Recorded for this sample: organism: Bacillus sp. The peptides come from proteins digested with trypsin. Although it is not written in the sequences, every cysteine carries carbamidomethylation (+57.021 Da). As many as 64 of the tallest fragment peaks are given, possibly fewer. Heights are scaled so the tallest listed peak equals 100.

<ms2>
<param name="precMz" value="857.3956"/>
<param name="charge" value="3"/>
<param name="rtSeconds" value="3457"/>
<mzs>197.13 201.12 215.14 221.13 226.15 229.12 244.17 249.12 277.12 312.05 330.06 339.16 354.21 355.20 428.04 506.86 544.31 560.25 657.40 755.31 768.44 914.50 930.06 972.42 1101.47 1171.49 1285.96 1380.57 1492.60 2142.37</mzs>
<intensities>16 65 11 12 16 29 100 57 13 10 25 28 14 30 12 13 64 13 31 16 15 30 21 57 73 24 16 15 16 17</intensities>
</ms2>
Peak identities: y_2 244.17; y_5 544.31; y_6 657.40; y_8 914.50; b_2 229.12; b_8 972.42; b_9 1101.47; b_12(2+) 755.31; y_2-H2O 226.15; y_3-H2O 354.21; y_3-NH3 355.20; y_7-NH3 768.44; b_12-NH3 1492.60; a_2 201.12; IT-H2O internal 197.13; IT internal 215.14; FT-CO internal 221.13; FT internal 249.12; FE internal 277.12
Ranking:
- DLAEEREEECFTFEQITAQPK (90%)
Elemental formula: C110H168N28O41S
Precursor mass error: +0.3 ppm
Explained intensity: 77%
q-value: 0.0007
Residues the ladder does not order: D1-L2, A3-E8, C10-T12, E14-Q15, T17-Q19, P20-K21